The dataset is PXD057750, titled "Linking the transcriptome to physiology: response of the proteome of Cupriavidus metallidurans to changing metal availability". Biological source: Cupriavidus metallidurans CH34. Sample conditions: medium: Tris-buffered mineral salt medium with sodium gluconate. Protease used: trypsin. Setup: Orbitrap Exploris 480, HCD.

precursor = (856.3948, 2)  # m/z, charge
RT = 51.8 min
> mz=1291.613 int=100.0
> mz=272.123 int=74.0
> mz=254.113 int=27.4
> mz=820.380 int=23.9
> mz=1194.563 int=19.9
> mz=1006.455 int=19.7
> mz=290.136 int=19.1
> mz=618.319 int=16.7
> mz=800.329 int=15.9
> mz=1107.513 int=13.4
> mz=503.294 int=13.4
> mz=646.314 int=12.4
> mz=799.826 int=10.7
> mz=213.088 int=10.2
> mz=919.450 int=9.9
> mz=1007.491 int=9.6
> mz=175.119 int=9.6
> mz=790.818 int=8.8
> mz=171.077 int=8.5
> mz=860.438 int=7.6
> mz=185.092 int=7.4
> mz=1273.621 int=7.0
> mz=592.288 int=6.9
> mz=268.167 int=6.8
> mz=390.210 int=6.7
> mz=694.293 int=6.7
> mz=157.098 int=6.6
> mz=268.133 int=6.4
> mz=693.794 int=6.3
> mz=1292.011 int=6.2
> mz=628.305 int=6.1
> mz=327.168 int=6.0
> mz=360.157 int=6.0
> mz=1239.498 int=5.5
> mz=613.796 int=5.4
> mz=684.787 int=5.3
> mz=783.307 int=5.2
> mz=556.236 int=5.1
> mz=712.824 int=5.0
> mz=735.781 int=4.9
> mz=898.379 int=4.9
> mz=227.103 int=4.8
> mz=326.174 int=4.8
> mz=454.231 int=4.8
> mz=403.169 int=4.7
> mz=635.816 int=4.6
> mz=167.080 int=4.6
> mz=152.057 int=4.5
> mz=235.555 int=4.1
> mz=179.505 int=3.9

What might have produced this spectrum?
  STTMPSTSVSDDISQR (almost certain, 99%)

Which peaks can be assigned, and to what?
y(12) at 1291.613 | b(3)-H2O at 272.123 | y(7) at 820.380 | y(11) at 1194.563 | b(3) at 290.136 | y(5) at 618.319 | y(4) at 503.294 | y(12)(2+) at 646.314 | y(8) at 919.450 | y(1) at 175.119 | b(2)-H2O at 171.077 | int. PS at 185.092 | y(3) at 390.210 | int. PS-CO at 157.098 | b(4)-H2O at 403.169 | int. PS-H2O at 167.080

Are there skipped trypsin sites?
Count: 0.

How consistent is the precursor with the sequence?
The deviation from the calculated m/z of 856.3938 is +1.2 ppm.